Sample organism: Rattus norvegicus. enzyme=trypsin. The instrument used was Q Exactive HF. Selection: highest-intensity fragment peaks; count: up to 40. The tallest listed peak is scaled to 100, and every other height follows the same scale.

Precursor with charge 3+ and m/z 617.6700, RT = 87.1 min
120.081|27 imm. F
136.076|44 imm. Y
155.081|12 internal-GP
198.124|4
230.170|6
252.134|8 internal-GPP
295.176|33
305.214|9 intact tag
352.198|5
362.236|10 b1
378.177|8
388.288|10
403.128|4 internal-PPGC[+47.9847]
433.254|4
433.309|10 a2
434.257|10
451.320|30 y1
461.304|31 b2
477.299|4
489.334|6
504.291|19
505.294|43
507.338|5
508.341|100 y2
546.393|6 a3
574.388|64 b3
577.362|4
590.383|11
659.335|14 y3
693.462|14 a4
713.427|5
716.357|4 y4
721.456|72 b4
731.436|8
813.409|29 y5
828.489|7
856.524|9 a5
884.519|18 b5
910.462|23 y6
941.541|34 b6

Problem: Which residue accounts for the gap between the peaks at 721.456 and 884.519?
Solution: The spacing comes out at 163.063. That corresponds to tyrosine (Y), residue mass 163.063.

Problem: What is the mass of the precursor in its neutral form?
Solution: 1849.988 Da, the result of (m/z minus 1.00728) times 3.

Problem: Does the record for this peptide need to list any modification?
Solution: Yes (a TMTpro tag on the N-terminus, trioxidation on C10 and a TMTpro tag on K12).

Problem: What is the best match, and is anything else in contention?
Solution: {"[+304.2071]-GVLFYGPPGC[+47.9847]GK[+304.2071]": "strong"}

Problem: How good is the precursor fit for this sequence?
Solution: That is an error of -0.6 ppm, since the calculated m/z is 617.6704.

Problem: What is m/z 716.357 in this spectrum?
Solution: m/z 716.357 corresponds to y4, i.e. the last 4 residues (GCGK), charge 1+.

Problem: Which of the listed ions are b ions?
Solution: b1, b2, b3, b4, b5 and b6.